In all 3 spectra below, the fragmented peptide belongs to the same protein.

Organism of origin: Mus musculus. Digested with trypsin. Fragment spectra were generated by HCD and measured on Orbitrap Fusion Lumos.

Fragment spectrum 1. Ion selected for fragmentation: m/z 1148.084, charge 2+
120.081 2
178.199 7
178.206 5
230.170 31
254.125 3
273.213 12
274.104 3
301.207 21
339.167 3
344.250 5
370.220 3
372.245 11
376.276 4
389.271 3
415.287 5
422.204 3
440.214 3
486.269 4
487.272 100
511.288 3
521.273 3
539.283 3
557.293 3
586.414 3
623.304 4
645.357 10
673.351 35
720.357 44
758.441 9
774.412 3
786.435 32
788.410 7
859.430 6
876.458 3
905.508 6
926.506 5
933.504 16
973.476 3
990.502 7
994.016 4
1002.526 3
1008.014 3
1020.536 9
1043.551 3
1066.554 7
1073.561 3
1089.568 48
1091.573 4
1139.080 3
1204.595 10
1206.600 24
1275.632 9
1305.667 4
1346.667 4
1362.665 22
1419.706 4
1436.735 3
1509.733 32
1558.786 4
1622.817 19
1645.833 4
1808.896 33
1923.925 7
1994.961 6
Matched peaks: 120.081 is immonium F; 230.170 is intact tag; 273.213 is a1; 274.104 is SAD internal; 301.207 is b1; 339.167 is PPGS internal; 344.250 is a2; 370.220 is VNR internal; 372.245 is b2; 440.214 is PPGST internal; 487.272 is b3; 539.283 is PPGSTV internal; 623.304 is y6; 645.357 is a4; 673.351 is b4; 720.357 is y7; 758.441 is a5; 786.435 is b5; 788.410 is b12²⁺; 859.430 is y8-NH3; 876.458 is y8; 905.508 is a6; 933.504 is b6; 973.476 is y9-NH3; 990.502 is y9; 1002.526 is b7-H2O; 1008.014 is b17²⁺; 1020.536 is b7; 1073.561 is b8-H2O; 1089.568 is y10; 1091.573 is b8; 1139.080 is precursor-H2O²⁺; 1204.595 is y11; 1206.600 is b9; 1275.632 is y12; 1305.667 is b10; 1362.665 is y13; 1419.706 is b11; 1509.733 is y14; 1558.786 is b12-NH3; 1622.817 is y15; 1808.896 is y16; 1923.925 is y17; 1994.961 is y18
Potential peptides: {"[TMT6plex]-AADWLFSADVNRPPGSTVY": "99%"}

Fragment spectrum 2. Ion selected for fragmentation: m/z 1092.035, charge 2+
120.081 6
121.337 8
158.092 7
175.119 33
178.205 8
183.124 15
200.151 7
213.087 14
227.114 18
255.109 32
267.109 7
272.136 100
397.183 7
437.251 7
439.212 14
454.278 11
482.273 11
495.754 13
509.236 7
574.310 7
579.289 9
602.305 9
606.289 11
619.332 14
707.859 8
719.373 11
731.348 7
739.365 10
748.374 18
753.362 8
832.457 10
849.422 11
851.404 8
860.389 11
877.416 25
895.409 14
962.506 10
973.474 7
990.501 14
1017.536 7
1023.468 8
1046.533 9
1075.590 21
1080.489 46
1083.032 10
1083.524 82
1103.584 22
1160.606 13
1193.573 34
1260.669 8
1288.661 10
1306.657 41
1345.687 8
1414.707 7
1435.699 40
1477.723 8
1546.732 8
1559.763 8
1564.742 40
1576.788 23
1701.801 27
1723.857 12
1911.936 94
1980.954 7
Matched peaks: 120.081 is immonium F; 158.092 is y1-NH3; 175.119 is y1; 213.087 is DP internal; 255.109 is b2-NH3; 267.109 is HE internal; 272.136 is b2; 454.278 is a4; 482.273 is b4; 509.236 is LHEE internal; 579.289 is y4; 602.305 is b5-NH3; 606.289 is PLHEE internal; 619.332 is b5; 719.373 is PLHEEL internal; 731.348 is b6-NH3; 748.374 is b6; 753.362 is b13²⁺; 849.422 is a7; 851.404 is y14²⁺; 860.389 is b7-NH3; 877.416 is b7; 895.409 is y7; 962.506 is a8; 973.474 is b8-NH3; 990.501 is b8; 1023.468 is y8; 1075.590 is a9; 1080.489 is y9; 1083.032 is precursor-H2O²⁺; 1083.524 is precursor-NH3²⁺; 1103.584 is b9; 1160.606 is b10; 1193.573 is y10; 1260.669 is a11; 1288.661 is b11; 1306.657 is y11; 1345.687 is b12; 1435.699 is y12; 1546.732 is y13-H2O; 1564.742 is y13; 1701.801 is y14; 1911.936 is y16
Potential peptides: {"RDPLHEELLGQGC[Carbamidomethyl]VFQER": "99%"}

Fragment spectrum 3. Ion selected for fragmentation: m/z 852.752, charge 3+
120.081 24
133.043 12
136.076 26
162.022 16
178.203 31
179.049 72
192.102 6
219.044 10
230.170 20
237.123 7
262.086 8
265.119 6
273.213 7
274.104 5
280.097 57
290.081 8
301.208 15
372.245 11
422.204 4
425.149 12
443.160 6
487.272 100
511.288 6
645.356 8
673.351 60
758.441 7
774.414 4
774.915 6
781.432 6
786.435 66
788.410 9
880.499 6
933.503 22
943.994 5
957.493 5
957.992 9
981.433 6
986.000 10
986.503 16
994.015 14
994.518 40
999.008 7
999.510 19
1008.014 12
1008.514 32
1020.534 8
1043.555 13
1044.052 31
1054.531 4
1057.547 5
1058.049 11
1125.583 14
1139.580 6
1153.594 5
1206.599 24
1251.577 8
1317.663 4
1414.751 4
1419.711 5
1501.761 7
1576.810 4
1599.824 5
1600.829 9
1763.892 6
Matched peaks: 120.081 is immonium F; 133.043 is immonium C(cam); 136.076 is immonium Y; 179.049 is y1; 230.170 is intact tag; 237.123 is YT-CO internal; 262.086 is y2-H2O; 265.119 is YT internal; 273.213 is a1; 274.104 is SAD internal; 280.097 is y2; 301.208 is b1; 372.245 is b2; 425.149 is y3-H2O; 443.160 is y3; 487.272 is b3; 645.356 is a4; 673.351 is b4; 758.441 is a5; 786.435 is b5; 788.410 is b12²⁺; 933.503 is b6; 957.493 is b16²⁺; 957.992 is b16²⁺ 13C; 981.433 is y9; 999.008 is b17-H2O²⁺; 999.510 is b17-NH3²⁺; 1008.014 is b17²⁺; 1020.534 is b7; 1057.547 is b18²⁺; 1058.049 is b18²⁺ 13C; 1206.599 is b9; 1251.577 is y11; 1419.711 is b11
Potential peptides: {"[TMT6plex]-AADWLFSADVNRPPGSTVYTC[Carbamidomethyl]": "99%"}

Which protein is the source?
Sarcosine dehydrogenase, mitochondrial (Sardh, Q99LB7).

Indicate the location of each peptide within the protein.
RDPLHEELLGQGCVFQER (486-503), AADWLFSADVNRPPGSTVY (590-608), AADWLFSADVNRPPGSTVYTC (590-610).

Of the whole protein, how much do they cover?
The covered part amounts to 39 of 919 residues (4%).